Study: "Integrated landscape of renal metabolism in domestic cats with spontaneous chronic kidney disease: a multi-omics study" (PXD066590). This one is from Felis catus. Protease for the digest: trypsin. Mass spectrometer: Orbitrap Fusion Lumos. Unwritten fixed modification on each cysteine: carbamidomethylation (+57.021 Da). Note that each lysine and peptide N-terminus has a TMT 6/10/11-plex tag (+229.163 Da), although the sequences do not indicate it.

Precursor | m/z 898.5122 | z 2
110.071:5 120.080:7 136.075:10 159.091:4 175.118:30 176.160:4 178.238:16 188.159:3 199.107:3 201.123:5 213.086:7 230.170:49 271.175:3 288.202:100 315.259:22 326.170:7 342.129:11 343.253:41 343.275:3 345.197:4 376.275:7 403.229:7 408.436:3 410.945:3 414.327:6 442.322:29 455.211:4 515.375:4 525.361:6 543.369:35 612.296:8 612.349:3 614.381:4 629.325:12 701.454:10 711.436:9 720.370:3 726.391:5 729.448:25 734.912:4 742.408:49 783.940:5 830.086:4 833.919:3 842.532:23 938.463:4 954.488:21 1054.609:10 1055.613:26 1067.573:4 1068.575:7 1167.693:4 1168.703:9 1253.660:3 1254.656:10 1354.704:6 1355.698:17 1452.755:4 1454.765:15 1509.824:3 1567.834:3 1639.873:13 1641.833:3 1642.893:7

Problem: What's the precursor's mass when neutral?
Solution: Using (m/z − 1.00728) × 2, the mass is 1795.010 Da.

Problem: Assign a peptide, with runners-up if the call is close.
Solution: LVTWLPDIPEDIR
Estimated confidence: very high, 99%

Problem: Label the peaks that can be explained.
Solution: immonium W 159.091; y1 175.118; int(VT) 201.123; int(PD) 213.086; cleaved tag 230.170; y2-NH3 271.175; y2 288.202; a1 315.259; int(LPD) 326.170; int(PED) 342.129; b1 343.253; y3 403.229; a2 414.327; b2 442.322; int(DIPE) 455.211; a3 515.375; b3-H2O 525.361; b3 543.369; y5-NH3 612.296; y5 629.325; a4 701.454; b4-H2O 711.436; b4 729.448; y6 742.408; b5 842.532; y8 954.488; b7 1054.609; y9 1067.573; b8 1167.693; y10 1253.660; y11 1354.704